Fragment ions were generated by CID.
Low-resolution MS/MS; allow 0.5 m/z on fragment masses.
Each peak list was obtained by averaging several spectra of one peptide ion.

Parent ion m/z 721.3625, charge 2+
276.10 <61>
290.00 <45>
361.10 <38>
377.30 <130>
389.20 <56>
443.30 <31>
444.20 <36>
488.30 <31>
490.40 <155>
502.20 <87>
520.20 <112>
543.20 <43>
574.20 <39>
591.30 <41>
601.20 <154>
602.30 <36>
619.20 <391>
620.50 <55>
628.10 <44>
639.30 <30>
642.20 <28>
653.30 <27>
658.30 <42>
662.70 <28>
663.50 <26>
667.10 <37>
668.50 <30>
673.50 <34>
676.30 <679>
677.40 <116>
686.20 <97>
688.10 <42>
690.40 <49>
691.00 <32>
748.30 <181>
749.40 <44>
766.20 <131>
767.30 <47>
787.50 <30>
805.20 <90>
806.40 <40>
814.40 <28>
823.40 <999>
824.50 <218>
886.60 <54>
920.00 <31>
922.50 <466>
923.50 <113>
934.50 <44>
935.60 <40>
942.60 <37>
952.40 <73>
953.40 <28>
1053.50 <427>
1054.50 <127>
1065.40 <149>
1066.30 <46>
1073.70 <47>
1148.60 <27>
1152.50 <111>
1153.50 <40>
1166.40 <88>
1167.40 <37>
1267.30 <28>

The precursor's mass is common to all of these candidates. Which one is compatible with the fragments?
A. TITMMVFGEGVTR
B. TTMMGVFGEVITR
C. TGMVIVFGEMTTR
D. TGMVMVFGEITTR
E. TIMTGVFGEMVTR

D, TGMVMVFGEITTR. How many b and y ions match? 5 for A, 7 for B, 15 for C, 18 for D and 3 for E.

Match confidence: 99%
Peak labels: y2 at 276.10, b3 at 290.00, a4 at 361.10, y3 at 377.30, b4 at 389.20, y4 at 490.40, b5-H2O at 502.20, b5 at 520.20, a6 at 591.30, b6-H2O or y5-H2O at 601.20, y5 or b6 at 619.20, y6-H2O at 658.30, y6 at 676.30, y6 isotope at 677.40, b7-H2O at 748.30, b7-H2O isotope at 749.40, b7 at 766.20, b7 isotope at 767.30, b8-H2O or y7-H2O at 805.20, y7 at 823.40, y7 isotope at 824.50, y8 at 922.50, y8 isotope at 923.50, b9-H2O at 934.50, b9 at 952.40, b9 isotope at 953.40, y9 at 1053.50, y9 isotope at 1054.50, b10 at 1065.40, b10 isotope at 1066.30, b11-H2O at 1148.60, y10 at 1152.50, y10 isotope at 1153.50, b11 at 1166.40, b11 isotope at 1167.40